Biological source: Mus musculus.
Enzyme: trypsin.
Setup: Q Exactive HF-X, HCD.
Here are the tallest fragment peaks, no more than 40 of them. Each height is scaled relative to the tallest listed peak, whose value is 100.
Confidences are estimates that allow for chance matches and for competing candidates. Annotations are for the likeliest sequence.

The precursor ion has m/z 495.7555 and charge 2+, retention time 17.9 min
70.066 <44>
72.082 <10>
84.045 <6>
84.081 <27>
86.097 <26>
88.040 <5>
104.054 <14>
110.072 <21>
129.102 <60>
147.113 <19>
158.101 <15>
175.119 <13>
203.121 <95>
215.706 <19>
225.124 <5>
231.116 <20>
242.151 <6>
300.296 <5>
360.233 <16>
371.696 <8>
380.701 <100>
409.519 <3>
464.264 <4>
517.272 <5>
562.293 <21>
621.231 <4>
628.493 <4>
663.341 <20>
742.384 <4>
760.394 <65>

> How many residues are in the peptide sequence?
It has 9 residues.

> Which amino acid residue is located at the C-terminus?
Arginine [R].

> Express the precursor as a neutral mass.
989.496 Da = 2 × (m/z − 1.00728).

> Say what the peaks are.
70.066  immonium P
72.082  immonium V
84.081  immonium K-NH3
88.040  immonium D
104.054  immonium M
175.119  y1+
203.121  a2+
231.116  b2+
360.233  y3+
371.696  y7-H2O++
380.701  y7++
562.293  y5+
663.341  y6+
742.384  y7-H2O+
760.394  y7+

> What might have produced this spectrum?
MVPTSDKGR, confident

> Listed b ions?
b2.

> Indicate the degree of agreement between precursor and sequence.
Error in ppm: 0.0 (calculated m/z 495.7555).

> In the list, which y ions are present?
y1, y3, y5, y6 and y7.

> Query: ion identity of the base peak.
m/z 380.701: y7++, the last 7 residues (PTSDKGR), charge 2+.